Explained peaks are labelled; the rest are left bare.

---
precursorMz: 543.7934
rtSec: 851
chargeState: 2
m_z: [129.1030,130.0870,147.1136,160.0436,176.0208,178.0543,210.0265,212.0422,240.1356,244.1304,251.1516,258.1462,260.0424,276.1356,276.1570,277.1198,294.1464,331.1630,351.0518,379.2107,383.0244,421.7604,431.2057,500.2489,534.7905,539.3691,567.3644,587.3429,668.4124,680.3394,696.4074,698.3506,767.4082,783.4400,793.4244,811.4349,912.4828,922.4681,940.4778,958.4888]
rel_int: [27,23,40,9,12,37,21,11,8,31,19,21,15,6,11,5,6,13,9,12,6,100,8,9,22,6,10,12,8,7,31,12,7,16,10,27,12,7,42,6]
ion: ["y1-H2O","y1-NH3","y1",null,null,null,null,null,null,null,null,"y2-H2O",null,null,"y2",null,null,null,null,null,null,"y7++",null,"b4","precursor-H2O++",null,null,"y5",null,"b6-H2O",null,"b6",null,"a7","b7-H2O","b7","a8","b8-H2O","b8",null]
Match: EDVRPTLEK (0.99)
Mods: none; Monoisotopic mass: 1085.5717 Da; Precursor error: +0.5 ppm; Share of listed intensity explained: 58%; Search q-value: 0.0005; Source protein: Acetolactate synthase (ilvB, Q1PZC9); Taxon: Kuenenia stuttgartiensis

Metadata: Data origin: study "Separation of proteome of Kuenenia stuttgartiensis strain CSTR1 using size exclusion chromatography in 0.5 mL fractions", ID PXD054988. Source organism: Candidatus Kuenenia stuttgartensis. French press lysis, SEC (Superdex 200, 100 mM ammonium bicarbonate), GAPDH internal standard, DTT/IAA, trypsin digestion, C18 desalting, nano-LC-MS/MS on Orbitrap Fusion, 60 min gradient. Sample conditions: run type: fraction series; strain: CSTR1; material: cell extract; extract: size exclusion fraction F17 (0.5 mL); fraction: F17. The protein sample was treated with trypsin for digestion. Fragmentation by HCD; spectra measured on Orbitrap Fusion.